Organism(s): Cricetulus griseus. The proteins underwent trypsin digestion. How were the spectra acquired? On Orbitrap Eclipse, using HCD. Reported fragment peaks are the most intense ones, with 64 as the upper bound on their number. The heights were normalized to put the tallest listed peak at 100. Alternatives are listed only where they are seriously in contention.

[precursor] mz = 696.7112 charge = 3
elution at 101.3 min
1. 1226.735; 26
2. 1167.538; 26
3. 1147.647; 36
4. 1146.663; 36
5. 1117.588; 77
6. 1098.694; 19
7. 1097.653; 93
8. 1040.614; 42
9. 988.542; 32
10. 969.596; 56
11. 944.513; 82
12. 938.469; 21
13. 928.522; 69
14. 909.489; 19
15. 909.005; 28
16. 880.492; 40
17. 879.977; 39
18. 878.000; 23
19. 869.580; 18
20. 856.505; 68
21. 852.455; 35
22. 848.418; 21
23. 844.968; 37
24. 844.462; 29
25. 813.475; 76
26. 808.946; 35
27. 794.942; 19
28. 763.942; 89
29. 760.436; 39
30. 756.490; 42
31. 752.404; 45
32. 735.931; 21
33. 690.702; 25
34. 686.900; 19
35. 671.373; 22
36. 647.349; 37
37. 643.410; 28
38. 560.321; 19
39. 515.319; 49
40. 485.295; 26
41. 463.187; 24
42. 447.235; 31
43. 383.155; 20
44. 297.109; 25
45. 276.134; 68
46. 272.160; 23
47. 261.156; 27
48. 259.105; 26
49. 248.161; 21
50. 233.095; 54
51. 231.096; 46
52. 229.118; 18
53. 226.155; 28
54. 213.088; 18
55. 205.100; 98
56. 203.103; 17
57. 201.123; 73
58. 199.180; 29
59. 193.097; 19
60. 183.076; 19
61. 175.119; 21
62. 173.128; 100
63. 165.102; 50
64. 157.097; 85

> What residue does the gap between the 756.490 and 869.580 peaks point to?
The difference is 113.090, which corresponds to leucine or isoleucine (L/I), residue mass 113.084.

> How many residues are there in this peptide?
20 amino acid residues.

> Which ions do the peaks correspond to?
a2 (205.10), b2 (233.10), y2 (248.16), b4 (463.19), y5 (515.32), y6 (643.41), prec-H2O+++ (690.70), y7 (756.49), y15++ (763.94), y16++ (813.48), y8 (869.58), y17++ (878.00), y18++ (928.52), y11 (1226.74)

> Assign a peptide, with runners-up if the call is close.
TMTEVGGSVEDLILKGPITK (prob. 99%)

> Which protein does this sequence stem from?
Cathepsin D (Ctsd, G3I4W7), residues 35 to 54.

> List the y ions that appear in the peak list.
y2, y5, y6, y7, y8, y11, y15, y16, y17 and y18.

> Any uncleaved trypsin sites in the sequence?
Yes; the enzyme missed 1, after K15.